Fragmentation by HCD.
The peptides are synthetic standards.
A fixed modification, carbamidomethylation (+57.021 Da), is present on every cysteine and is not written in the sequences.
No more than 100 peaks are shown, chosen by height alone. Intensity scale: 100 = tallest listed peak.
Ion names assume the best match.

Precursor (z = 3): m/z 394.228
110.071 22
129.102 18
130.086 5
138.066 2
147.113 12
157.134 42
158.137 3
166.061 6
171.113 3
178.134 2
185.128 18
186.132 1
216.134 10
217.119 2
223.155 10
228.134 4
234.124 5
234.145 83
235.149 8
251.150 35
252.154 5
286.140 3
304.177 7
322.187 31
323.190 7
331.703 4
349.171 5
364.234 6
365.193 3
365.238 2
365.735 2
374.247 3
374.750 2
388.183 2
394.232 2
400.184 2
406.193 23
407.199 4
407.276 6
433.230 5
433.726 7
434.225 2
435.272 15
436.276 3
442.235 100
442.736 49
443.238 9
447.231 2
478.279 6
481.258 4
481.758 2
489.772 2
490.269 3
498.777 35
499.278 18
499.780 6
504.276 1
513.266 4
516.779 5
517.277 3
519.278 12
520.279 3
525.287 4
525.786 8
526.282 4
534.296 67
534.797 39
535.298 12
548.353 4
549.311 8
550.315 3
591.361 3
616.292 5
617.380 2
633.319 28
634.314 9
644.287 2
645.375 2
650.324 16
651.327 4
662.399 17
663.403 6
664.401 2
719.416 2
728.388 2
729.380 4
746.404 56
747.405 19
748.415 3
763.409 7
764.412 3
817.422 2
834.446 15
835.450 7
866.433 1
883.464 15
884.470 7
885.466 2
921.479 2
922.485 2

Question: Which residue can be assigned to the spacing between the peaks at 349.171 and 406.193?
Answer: The distance between the peaks is 57.022, which fits the residue mass of glycine (G), 57.021.

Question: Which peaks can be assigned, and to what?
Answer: 147.113 y1+, 234.145 y2+, 349.171 y3+, 406.193 y4+, 519.278 y5+, 633.319 y6+, 746.404 y7+, 883.464 y8+, 442.235 y8++, 498.777 y9++, 534.296 y10++, 185.128 b2+, 435.272 b4+, 548.353 b5+, 662.399 b6+, 331.703 b6++, 129.102 y1-H2O+, 130.086 y1-NH3+, 216.134 y2-H2O+, 217.119 y2-NH3+, 388.183 y4-H2O+, 616.292 y6-NH3+, 728.388 y7-H2O+, 729.380 y7-NH3+, 365.193 y7-NH3++, 866.433 y8-NH3+, 433.230 y8-H2O++, 433.726 y8-NH3++, 489.772 y9-H2O++, 490.269 y9-NH3++, 525.287 y10-H2O++, 525.786 y10-NH3++, 645.375 b6-NH3+, 157.134 a2+, 407.276 a4+, 171.113 LG internal, 223.155 LH-CO internal, 228.134 LN internal, 251.150 LH internal, 286.140 LGD internal, 322.187 ALH internal, 364.234 LHL internal, 400.184 NLGD internal, 478.279 LHLN internal, 110.071 imm. H, 158.137 a2+ isotope, 186.132 b2+ isotope, 235.149 y2+ isotope, 252.154 LH internal isotope, 323.190 ALH internal isotope, 365.238 LHL internal isotope, 407.199 y4+ isotope, 434.225 y8-NH3++ isotope, 436.276 b4+ isotope, 442.736 y8++ isotope, 443.238 y8++ 2nd isotope, 499.278 y9++ isotope, 499.780 y9++ 2nd isotope, 520.279 y5+ isotope, 534.797 y10++ isotope, 535.298 y10++ 2nd isotope, 663.403 b6+ isotope, 664.401 b6+ 2nd isotope, 747.405 y7+ isotope, 748.415 y7+ 2nd isotope, 884.470 y8+ isotope, 885.466 y8+ 2nd isotope

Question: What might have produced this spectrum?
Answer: LALHLNLGDSK, 99%

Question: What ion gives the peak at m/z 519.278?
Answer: The annotation at m/z 519.278 is y5+, which stands for the last 5 residues (LGDSK), charge 1+.

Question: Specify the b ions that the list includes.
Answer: b2, b4, b5 and b6.

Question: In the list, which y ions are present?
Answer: y1, y2, y3, y4, y5, y6, y7, y8, y9 and y10.

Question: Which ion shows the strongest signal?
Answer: The peak at m/z 442.235 belongs to y8++, i.e. the last 8 residues (HLNLGDSK), charge 2+.